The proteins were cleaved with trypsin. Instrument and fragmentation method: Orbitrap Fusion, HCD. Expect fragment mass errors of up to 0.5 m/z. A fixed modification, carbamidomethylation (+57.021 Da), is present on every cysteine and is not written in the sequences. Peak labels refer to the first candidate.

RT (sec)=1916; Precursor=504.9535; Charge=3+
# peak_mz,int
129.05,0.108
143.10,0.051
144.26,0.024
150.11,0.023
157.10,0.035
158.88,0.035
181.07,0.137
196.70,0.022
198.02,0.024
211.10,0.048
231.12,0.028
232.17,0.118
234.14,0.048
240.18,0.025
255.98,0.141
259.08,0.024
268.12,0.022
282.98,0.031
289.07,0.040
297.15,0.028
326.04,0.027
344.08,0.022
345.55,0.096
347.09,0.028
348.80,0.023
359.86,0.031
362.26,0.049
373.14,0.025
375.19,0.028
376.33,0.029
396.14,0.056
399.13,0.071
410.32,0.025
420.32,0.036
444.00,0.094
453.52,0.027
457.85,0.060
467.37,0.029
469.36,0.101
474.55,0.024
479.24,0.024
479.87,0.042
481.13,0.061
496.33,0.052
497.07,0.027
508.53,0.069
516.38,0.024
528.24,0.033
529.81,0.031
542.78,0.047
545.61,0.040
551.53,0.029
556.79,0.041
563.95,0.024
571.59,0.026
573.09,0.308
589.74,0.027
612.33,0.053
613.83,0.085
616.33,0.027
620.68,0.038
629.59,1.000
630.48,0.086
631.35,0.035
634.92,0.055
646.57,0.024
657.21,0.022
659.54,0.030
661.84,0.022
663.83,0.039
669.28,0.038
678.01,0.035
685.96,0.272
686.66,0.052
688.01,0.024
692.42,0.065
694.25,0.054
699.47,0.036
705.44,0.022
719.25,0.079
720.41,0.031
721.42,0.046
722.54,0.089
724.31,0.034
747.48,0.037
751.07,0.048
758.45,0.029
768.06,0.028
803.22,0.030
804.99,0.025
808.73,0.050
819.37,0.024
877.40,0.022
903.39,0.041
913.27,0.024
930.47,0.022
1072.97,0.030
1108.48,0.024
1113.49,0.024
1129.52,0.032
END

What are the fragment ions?
b(3) 2+ (129.05); b(2) (143.10); y(3) 2+ (181.07); y(2) (232.17); b(3) (255.98); y(7) 2+ (444.00); y(9) 2+ (573.09); y(10) 2+ (629.59); y(11) 2+ (685.96); y(6) (758.45)

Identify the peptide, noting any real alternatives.
AAILEEKRQLEGR (prob. 0.99)

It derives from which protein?
Myosin-14 (MYH14, Q7Z406), residues 1742 to 1754.

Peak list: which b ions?
b2 and b3.